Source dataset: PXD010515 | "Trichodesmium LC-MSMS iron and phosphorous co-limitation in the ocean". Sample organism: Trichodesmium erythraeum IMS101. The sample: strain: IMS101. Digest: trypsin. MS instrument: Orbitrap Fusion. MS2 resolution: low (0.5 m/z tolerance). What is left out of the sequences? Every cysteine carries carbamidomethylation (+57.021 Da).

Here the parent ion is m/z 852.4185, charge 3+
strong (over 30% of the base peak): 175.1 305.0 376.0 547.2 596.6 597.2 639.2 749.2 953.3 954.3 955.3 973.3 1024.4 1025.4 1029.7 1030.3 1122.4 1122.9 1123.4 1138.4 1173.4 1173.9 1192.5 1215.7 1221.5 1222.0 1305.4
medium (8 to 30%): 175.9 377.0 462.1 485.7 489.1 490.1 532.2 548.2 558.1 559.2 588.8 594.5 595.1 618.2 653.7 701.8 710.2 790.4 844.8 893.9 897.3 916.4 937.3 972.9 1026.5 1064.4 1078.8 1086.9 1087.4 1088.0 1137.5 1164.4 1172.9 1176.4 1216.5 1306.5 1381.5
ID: IPTADNASVVADEILAGFMAGSIDR and a sodium ion in place of a proton (+21.982 Da), position not fixed by the fragments
Confidence: 0.90
Protein: ATP synthase gamma chain (atpG, Q112Z7)
Marked peaks: 175.1 (y1) | 490.1 (y4) | 547.2 (y5) | 588.8 (b12^2) | 595.1 (b6-17) | 618.2 (y6) | 653.7 (b13^2) | 710.2 (b14^2) | 749.2 (y7) | 893.9 (y17^2) | 937.3 (y18^2) | 953.3 (y9) | 972.9 (y19^2) | 1024.4 (y10) | 1025.4 (y10 M+1) | 1029.7 (y20^2) | 1086.9 (y21^2) | 1122.9 (y22^2) | 1137.5 (y11) | 1164.4 (y23-17^2 or y23-18^2) | 1173.4 (y23^2) | 1176.4 (b12) | 1221.5 (y24^2) | 1305.4 (b13) | 1306.5 (b13 M+1)